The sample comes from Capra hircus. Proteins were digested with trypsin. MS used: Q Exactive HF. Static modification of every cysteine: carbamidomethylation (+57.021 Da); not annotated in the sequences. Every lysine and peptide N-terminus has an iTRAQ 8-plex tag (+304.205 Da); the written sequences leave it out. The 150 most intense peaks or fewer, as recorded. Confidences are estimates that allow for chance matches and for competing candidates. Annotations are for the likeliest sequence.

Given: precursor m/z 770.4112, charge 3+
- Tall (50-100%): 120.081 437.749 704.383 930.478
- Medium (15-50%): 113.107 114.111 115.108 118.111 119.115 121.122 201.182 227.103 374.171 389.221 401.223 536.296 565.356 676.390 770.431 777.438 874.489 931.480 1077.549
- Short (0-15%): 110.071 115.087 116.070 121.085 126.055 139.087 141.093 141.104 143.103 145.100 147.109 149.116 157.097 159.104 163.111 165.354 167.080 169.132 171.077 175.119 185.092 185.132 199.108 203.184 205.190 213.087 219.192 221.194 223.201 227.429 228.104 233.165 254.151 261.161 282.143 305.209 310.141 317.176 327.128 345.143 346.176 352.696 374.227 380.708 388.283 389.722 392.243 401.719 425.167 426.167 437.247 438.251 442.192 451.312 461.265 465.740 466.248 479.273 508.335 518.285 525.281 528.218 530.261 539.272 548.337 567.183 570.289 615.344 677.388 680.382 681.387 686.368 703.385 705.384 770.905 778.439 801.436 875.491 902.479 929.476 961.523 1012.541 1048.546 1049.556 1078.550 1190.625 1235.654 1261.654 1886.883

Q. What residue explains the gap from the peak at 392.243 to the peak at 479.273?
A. The observed gap, 87.030, agrees with the residue mass of serine (S), 87.032.

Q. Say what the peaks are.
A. 451.312: y(1) +K, 565.356: y(2) +N, 680.382: y(3) +D, 777.438: y(4) +P, 389.221: y(4)^2, 874.489: y(5) +P, 437.749: y(5)^2, 961.523: y(6) +S, 1048.546: y(7) +S, 392.243: b(1) +S, 479.273: b(2) +S, 536.296: b(3) +G, 704.383: b(5) +PA, 801.436: b(6) +P, 930.478: b(7) +E, 1077.549: b(8) +F, 1190.625: b(9) +L, 1261.654: b(10) +A, 548.337: y(2)-NH3, 380.708: y(4)-NH3^2, 461.265: b(2)-H2O, 518.285: b(3)-H2O, 615.344: b(4)-H2O, 686.368: b(5)-H2O, 676.390: a(5), 902.479: a(7), 1049.556: a(8), 157.097: internal SP-CO, 167.080: internal SP-H2O, 185.092: internal SP, 199.108: internal PE-CO, 213.087: internal PD, 227.103: internal PE, 282.143: internal SPP, 327.128: internal PDN, 374.171: internal PEF, 305.209: whole tag, 113.107: tag reporter, 114.111: tag reporter, 115.108: tag reporter, 118.111: tag reporter, 119.115: tag reporter, 121.122: tag reporter, 228.104: internal PE M+1, 389.722: y(4)^2 M+1, 438.251: y(5)^2 M+1, 677.388: a(5) M+1, 681.387: y(3) M+1, 705.384: b(5) M+1, 778.439: y(4) M+1, 875.491: y(5) M+1, 931.480: b(7) M+1, 1078.550: b(8) M+1

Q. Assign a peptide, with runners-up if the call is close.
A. SSGPAPEFLASSPPDNK (prob. 0.99)

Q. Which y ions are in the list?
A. y1, y2, y3, y4, y5, y6 and y7.

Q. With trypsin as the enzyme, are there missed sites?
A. Missed cleavages: none.

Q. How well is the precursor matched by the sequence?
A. From the calculated m/z, 770.4126, an error of -1.9 ppm follows.